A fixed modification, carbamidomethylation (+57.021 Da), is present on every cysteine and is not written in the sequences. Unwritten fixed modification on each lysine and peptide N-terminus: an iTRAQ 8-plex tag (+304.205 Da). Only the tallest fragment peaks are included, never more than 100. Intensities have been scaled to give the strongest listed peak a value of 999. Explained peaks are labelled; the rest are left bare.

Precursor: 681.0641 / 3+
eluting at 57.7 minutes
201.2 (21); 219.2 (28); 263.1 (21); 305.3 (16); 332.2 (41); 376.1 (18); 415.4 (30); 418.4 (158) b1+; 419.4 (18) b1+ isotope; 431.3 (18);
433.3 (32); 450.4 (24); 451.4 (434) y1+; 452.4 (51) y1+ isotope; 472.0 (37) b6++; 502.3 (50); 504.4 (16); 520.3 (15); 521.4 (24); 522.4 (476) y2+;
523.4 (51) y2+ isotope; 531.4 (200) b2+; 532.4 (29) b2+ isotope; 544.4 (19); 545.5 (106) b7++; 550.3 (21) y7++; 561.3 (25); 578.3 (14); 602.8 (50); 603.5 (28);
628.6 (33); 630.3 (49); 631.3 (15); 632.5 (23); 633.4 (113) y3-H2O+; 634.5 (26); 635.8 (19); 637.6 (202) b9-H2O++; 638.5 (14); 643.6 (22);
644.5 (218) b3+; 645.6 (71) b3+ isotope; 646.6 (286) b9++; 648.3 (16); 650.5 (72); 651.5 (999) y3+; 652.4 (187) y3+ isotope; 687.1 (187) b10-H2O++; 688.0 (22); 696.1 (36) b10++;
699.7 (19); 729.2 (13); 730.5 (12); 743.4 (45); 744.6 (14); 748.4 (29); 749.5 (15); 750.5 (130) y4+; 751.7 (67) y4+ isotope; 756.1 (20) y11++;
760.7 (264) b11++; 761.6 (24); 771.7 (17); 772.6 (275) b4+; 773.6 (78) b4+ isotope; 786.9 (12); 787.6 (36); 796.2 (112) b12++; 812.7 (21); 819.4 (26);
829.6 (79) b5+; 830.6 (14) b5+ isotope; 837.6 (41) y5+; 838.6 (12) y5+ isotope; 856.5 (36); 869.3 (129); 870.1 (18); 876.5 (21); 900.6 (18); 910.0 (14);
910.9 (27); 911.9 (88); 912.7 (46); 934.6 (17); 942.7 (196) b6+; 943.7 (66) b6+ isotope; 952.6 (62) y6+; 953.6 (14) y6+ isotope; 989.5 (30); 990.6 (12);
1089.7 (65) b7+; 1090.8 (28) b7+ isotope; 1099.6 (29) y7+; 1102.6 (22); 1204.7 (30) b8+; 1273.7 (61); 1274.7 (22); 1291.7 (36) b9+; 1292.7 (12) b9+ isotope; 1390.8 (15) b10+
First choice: LLLQGLM[+15.9949]DSVEAK
Certainty: firm
Molecular formula: C76[13C]14H157N21[15N]2O27S
Calculated monoisotopic mass: 2040.1750 Da
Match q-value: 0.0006
Measured neutral mass: 2040.170 Da
Residues the ladder does not order: none

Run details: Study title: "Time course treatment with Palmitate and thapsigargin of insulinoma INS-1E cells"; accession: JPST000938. Organism: Rattus rattus. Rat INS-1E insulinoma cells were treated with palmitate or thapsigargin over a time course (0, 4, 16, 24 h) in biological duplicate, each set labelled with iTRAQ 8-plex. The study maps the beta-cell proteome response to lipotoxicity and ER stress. Sample conditions: material: INS-1E insulinoma cells; strain: INS-1E. The peptides come from proteins digested with trypsin. Setup: LTQ Orbitrap Velos, CID. Fragment m/z values are accurate only to about 0.5.